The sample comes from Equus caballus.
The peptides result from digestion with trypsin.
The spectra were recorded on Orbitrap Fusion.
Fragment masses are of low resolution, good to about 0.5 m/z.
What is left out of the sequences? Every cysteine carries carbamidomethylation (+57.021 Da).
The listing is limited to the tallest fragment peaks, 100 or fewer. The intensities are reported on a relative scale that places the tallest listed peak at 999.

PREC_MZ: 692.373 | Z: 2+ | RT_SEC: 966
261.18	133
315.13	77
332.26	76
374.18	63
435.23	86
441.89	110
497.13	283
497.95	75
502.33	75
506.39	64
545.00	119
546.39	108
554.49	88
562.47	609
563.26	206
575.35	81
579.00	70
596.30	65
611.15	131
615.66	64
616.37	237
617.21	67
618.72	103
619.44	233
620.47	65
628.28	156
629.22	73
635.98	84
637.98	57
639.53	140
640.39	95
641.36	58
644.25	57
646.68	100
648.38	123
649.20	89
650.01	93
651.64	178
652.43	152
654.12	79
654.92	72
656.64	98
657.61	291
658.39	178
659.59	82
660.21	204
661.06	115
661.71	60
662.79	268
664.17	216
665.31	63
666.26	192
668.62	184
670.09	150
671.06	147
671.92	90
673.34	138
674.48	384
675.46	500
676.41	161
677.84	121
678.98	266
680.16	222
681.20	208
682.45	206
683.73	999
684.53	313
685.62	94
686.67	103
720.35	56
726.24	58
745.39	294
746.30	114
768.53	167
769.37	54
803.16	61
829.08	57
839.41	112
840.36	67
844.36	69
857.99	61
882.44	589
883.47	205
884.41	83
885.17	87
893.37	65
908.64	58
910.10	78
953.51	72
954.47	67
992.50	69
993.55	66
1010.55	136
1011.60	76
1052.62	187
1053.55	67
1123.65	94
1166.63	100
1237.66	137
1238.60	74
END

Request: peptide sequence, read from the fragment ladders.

A precursor at m/z 692.373 with charge 2+ means a neutral mass of 1382.731 Da.

Reading the y ions from the C-terminus, with water plus a proton (19.018) as the start:
y ion 332.26: +313.24 = a gap, left open
y ion 616.37: +284.11 = tentatively F + H, or H + M(+15.99), or K/Q + R, order unknown
y ion 745.39: +129.02 = E
y ion 882.44: +137.05 = H
y ion 1010.55: +128.11 = K/Q
y ion 1123.65: +113.10 = L/I
Difference between MH+ and the last y ion: 260.09 = tentatively E + M, or F + L/I, or L/I + M(+15.99), or P + Y, order unknown

b ladder from the N-terminus, baseline proton = 1.007:
b2 261.18: +260.17 = tentatively E + M, or F + L/I, or L/I + M(+15.99), or P + Y, order unknown
b3 374.18: +113.00 = L/I
b4 502.33: +128.15 = K/Q
b5 639.53: +137.20 = H
b6 768.53: +129.00 = E
b7 839.41: +70.88 = A
b8 953.51: +114.10 = N
b9 1052.62: +99.11 = V
b10 1166.63: +114.01 = N
b11 1237.66: +71.03 = A
Step from the final b ion to the whole peptide (MH+ - H2O): 128.07 = K/Q

So far the sequence reads <gap 260.17>L(K/Q)HEANVNA(K/Q), with masses in place of the unread parts. L stands for leucine or isoleucine, which have the same mass.

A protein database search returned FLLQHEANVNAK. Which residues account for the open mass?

FL accounts for the 260.17 gap (calc. 260.152).
Peptide mass: 1382.731 Da (calculated).

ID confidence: confident, 99%
Annotation: 683.73 precursor-H2O++, 562.47 y10++, 882.44 y8, 745.39 y7, 616.37 y6, 883.47 y8 isotope, 1052.62 b9, 768.53 b6, 639.53 b5, 1237.66 b11, 1010.55 y9, 261.18 b2, 746.30 y7 isotope, 839.41 b7, 441.89 y8++, 1166.63 b10, 1123.65 y10, 315.13 y3-NH3, 332.26 y3, 1011.60 y9 isotope, 502.33 b4, 1238.60 b11 isotope, 953.51 b8, 992.50 y9-H2O, 617.21 y6 isotope, 840.36 b7 isotope, 1053.55 b9 isotope, 374.18 b3, 769.37 b6 isotope